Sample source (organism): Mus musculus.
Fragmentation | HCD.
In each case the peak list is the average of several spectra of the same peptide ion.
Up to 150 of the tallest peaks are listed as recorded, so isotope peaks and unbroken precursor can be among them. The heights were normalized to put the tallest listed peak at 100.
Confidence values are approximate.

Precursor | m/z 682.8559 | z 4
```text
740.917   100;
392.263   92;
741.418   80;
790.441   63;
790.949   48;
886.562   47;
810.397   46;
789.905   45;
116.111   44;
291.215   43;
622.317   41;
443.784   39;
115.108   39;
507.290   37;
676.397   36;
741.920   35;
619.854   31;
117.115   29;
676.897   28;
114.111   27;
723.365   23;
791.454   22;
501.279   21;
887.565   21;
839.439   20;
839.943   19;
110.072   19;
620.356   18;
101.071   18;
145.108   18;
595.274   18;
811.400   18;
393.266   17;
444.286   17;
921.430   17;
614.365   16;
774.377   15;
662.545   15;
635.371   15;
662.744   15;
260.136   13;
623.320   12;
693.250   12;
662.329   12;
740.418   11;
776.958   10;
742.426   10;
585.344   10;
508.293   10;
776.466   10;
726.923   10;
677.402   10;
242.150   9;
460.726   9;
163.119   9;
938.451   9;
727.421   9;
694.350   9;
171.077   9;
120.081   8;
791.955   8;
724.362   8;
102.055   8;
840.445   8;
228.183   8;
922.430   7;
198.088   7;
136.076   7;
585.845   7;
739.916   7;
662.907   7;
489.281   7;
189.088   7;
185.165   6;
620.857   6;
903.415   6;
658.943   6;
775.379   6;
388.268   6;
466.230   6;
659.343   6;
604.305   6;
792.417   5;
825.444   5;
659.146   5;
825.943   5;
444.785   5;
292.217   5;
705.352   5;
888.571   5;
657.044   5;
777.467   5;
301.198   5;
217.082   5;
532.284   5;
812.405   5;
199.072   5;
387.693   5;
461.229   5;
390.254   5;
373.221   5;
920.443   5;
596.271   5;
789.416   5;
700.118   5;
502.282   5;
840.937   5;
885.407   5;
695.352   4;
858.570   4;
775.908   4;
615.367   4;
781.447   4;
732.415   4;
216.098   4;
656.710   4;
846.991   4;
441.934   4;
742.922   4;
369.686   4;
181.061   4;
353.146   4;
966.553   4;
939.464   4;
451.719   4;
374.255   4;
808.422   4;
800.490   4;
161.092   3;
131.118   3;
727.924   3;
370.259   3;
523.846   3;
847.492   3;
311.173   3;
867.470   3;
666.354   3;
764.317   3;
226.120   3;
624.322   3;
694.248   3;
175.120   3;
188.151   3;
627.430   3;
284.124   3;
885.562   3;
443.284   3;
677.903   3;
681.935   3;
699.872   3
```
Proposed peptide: (+144.10)-DLQIK(+144.10)PGES(+79.97)LEVIQSTDDTK(+144.10)
Match confidence: 99%
Other candidates: none
Modifications: an iTRAQ 4-plex tag on the N-terminus, an iTRAQ 4-plex tag on K5, phosphorylation on S9 and an iTRAQ 4-plex tag on K20; Chemical formula: C106[13C]9H195N27[15N]3O43P; Bond coverage: 15 of 19; From protein: FYN-binding protein 1 (Fyb1, O35601); Location: 762-781; Order not shown by the fragments: P6-E8, S9-E11
Interpreted peaks: imm Q = 101.071 | imm E = 102.055 | reporter = 114.111 | reporter = 115.108 | reporter = 116.111 | reporter = 117.115 | tag ion = 145.108 | int(ST-CO) = 161.092 | int(ST-H2O) = 171.077 | int(ST) = 189.088 | int(QS-H2O) = 198.088 | int(TD-H2O) = 199.072 | int(QS) = 216.098 | int(TD) = 217.082 | int(LQ) = 242.150 | b1 = 260.136 | int(PGE) = 284.124 | y1 = 291.215 | y1 isotope = 292.217 | int(K(+144.10)P) = 370.259 | b2 = 373.221 | y2-H2O = 374.255 | y2 = 392.263 | y2 isotope = 393.266 | b5 2+ = 443.784 | b5 2+ isotope = 444.286 | b5 2+ 2nd isotope = 444.785 | y7-H2O 2+ = 460.726 | y7-H2O 2+ isotope = 461.229 | y3-H2O = 489.281 | b3 = 501.279 | b3 isotope = 502.282 | y3 = 507.290 | y3 isotope = 508.293 | b8 2+ = 585.344 | b8 2+ isotope = 585.845 | y4-H2O = 604.305 | b4 = 614.365 | b4 isotope = 615.367 | b9-H3PO4 2+ = 619.854 | b9-H3PO4 2+ isotope = 620.356 | b9-H3PO4 2+ 2nd isotope = 620.857 | y4 = 622.317 | y4 isotope = 623.320 | y4 2nd isotope = 624.322 | int(LQIK(+144.10)) = 627.430 | b10-H3PO4 2+ = 676.397 | b10-H3PO4 2+ isotope = 676.897 | b10-H3PO4 2+ 2nd isotope = 677.402 | b10-H3PO4 2+ 3rd isotope = 677.903 | int(PGES(+79.97)LE) = 693.250 | int(PGES(+79.97)LE) isotope = 694.248 | y5-H2O = 705.352 | y5 = 723.365 | y5 isotope = 724.362 | b11-H3PO4 2+ = 740.917 | b11-H3PO4 2+ isotope = 741.418 | b11-H3PO4 2+ 2nd isotope = 741.920 | b11-H3PO4 2+ 3rd isotope = 742.426 | b11 2+ = 789.905 | y6 = 810.397 | y6 isotope = 811.400 | y6 2nd isotope = 812.405 | b12 2+ = 839.439 | b12 2+ isotope = 839.943 | b12 2+ 2nd isotope = 840.445 | b12 2+ 3rd isotope = 840.937 | b13-H3PO4 2+ = 846.991 | b13-H3PO4 2+ isotope = 847.492 | a5 = 858.570 | b5 = 886.562 | b5 isotope = 887.565 | b5 2nd isotope = 888.571 | y7-H2O = 920.443 | y7-NH3 = 921.430 | y7-NH3 isotope = 922.430 | y7 = 938.451 | y7 isotope = 939.464